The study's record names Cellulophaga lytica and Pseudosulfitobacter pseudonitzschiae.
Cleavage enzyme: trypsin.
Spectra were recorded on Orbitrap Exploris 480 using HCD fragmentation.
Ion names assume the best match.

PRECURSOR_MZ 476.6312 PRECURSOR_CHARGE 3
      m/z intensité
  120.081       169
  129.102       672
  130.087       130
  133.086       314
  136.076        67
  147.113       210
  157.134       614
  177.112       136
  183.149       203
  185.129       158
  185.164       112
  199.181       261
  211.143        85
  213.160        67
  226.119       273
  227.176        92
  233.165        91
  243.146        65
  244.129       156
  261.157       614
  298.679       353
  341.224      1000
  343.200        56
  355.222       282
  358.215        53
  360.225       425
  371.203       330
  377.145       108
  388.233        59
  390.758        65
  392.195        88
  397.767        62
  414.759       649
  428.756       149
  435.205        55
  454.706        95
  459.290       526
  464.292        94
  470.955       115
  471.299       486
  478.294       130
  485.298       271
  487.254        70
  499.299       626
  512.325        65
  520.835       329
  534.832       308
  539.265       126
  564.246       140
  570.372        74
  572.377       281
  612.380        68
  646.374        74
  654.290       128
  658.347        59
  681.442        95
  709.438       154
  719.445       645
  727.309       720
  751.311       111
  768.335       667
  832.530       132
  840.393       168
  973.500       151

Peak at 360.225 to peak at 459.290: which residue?
A difference of 99.065 is observed; it matches valine (V), residue mass 99.068.

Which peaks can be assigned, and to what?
{"y1 +K": 147.113, "y2 +N": 261.157, "y3 +V": 360.225, "y4 +V": 459.290, "y5 +L": 572.377, "y6 +F": 719.445, "y7 +I": 832.530, "b3 +RVD": 371.203, "b4 +K": 499.299, "b5++ +P": 298.679, "b6 +I": 709.438, "b6++": 355.222, "b7++ +F": 428.756, "b8++ +L": 485.298, "b9++ +V": 534.832, "y1-H2O": 129.102, "y1-NH3": 130.087, "y2-H2O": 243.146, "y2-NH3": 244.129, "y3-NH3": 343.200, "b2-NH3++": 120.081, "a6": 681.442, "prec-NH3+++": 470.955, "internal-PI-CO": 183.149, "internal-LV-CO": 185.164, "internal-PI": 211.143, "internal-LV": 213.160, "internal-PIF": 358.215, "internal-PIFL": 471.299}

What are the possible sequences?
RVDKPIFLVVNK (confidence 0.99)
Apparently also in the isolation window: ALNDFMNK (2+), giving b2 185.129, y3 392.195, y4 539.265, y5 654.290, y6 768.335